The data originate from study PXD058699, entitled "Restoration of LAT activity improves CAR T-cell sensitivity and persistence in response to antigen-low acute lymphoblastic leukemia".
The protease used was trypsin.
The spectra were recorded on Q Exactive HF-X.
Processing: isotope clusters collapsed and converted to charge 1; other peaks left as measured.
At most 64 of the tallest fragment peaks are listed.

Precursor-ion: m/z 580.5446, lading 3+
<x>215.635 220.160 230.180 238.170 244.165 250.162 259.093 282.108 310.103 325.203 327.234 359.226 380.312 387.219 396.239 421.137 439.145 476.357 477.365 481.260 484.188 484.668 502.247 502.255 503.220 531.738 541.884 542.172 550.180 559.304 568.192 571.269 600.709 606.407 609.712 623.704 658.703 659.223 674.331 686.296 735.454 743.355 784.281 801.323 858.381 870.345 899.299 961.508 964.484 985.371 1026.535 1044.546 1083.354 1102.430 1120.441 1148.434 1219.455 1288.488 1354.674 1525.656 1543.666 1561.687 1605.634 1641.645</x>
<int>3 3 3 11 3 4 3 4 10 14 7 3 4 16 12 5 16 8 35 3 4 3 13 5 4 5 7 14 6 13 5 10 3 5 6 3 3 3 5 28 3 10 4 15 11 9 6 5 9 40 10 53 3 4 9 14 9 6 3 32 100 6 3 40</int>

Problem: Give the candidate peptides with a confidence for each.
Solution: R[+6.0201]SHDS[+79.9663]DDS[+79.9663]DYASSK[+4.0251]
Chance of being right: 0.99

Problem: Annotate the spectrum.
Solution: y2+ (238.170); y3+ (325.203); y4+ (396.239); y5+ (559.304); y6+ (674.331); b2+ (250.162); b3+ (387.219); b4+ (502.247); b6+ (784.281); b7+ (899.299); y2-H2O+ (220.160); y7-H3PO4+ (743.355); y8-H3PO4+ (858.381); b5-H3PO4+ (571.269); b6-H3PO4+ (686.296); b7-H3PO4+ (801.323); b8-H3PO4++ (484.668); b9-H3PO4+ (1083.354); b9-H3PO4++ (542.172); b10-H3PO4++ (623.704); b11-H3PO4++ (659.223); a3+ (359.226)

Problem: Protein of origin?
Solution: G patch domain-containing protein 8 (GPATCH8, Q9UKJ3), residues 907 to 920.